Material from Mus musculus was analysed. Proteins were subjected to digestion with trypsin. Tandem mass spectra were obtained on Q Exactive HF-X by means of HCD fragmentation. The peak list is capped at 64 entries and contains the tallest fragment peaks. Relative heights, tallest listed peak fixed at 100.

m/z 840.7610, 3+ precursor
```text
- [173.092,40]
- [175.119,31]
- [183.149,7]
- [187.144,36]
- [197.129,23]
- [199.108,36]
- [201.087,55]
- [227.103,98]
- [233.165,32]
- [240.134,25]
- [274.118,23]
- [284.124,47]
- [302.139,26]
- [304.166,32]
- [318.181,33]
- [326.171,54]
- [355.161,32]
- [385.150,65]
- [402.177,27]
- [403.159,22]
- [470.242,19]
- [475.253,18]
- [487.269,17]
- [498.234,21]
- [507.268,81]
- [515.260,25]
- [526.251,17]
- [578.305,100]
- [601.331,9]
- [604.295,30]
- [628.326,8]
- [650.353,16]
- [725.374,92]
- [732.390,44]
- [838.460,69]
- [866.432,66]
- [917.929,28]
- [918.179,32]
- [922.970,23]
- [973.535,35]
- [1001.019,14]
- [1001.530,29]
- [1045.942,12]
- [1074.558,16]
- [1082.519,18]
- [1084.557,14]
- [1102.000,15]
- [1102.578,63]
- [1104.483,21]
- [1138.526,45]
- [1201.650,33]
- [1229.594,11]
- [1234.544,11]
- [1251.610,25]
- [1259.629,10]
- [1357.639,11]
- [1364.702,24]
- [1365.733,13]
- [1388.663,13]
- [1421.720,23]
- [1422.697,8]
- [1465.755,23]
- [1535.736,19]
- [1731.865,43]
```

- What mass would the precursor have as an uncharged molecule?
  2519.261 Da = 3 × (m/z − 1.00728).

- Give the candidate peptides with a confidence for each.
  AETAFGVLPVFEEETHIFQKDI (prob. 99%)

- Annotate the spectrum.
  650.353  y5
1001.530  y8
1259.629  y10
1388.663  y11
1535.736  y12
1731.865  y14
866.432  y14^2
922.970  y15^2
1001.019  y17^2
1074.558  y18^2
201.087  b2
302.139  b3
284.124  b3-H2O
355.161  b4-H2O
173.092  a2
304.166  internal-FGV

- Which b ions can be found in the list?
  b2 and b3.